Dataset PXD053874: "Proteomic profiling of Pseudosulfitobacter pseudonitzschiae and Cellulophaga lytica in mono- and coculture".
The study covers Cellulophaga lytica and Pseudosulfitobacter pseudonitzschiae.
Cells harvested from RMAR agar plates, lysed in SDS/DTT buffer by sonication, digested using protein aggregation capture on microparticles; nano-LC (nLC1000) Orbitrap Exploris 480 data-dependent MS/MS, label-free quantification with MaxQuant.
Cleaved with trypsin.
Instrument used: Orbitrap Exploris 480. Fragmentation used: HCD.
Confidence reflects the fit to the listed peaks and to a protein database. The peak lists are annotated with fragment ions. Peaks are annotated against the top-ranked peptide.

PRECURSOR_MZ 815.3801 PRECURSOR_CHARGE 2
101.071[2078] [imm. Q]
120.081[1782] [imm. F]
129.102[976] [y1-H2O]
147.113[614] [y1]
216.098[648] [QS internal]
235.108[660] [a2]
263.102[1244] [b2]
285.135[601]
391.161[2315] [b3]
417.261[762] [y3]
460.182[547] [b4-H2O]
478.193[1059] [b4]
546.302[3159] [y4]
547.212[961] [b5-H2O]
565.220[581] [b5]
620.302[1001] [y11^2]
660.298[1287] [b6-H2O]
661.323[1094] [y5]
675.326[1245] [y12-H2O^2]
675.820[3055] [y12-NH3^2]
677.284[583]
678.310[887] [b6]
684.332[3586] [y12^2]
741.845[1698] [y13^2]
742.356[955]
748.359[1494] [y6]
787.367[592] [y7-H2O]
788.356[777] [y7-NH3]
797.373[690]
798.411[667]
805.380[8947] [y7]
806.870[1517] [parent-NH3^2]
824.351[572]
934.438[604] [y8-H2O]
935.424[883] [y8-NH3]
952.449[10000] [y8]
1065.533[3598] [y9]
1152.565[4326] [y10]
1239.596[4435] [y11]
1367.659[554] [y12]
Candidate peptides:
- FDQSSLFGSDERNK [confident, 99%]
PTMs: none
Elemental formula: C69H104N20O26
Monoisotopic mass: 1628.7431 Da
Precursor mass error: +1.6 ppm
Matched intensity: 94%
Bond coverage: 12 of 13
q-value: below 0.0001
Organism: Cellulophaga lytica
Observed mass: 1628.746 Da